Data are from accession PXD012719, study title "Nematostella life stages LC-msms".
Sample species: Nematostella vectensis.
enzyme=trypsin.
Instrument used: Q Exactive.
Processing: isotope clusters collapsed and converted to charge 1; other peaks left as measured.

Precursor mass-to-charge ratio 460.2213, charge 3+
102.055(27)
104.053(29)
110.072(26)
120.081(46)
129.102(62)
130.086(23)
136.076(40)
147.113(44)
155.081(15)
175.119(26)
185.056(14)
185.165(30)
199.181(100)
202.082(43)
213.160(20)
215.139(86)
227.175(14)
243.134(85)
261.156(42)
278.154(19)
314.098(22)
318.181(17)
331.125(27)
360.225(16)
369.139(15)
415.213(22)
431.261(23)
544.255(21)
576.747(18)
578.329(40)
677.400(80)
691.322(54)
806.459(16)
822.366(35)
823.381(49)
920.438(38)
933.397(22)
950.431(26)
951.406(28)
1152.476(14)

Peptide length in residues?
The peptide has 11 residues.

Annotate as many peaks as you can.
{"147.113": "y1", "278.154": "y2", "415.213": "y3", "544.255": "y4", "691.322": "y5", "822.366": "y6", "951.406": "y7", "1152.476": "y9", "576.747": "y9^2+", "227.175": "b2", "129.102": "y1-18", "130.086": "y1-17", "933.397": "y7-18", "199.181": "a2", "331.125": "int SNE", "102.055": "imm(E)", "104.053": "imm(M)", "110.072": "imm(H)", "120.081": "imm(F)"}

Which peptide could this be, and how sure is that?
IISNEMFEHMK
Assignment confidence: 99%
Alternatives: -

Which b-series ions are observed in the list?
b2.

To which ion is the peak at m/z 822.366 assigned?
m/z 822.366 is identified as y6, representing the last 6 residues (MFEHMK), charge 1+.

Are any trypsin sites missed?
None present.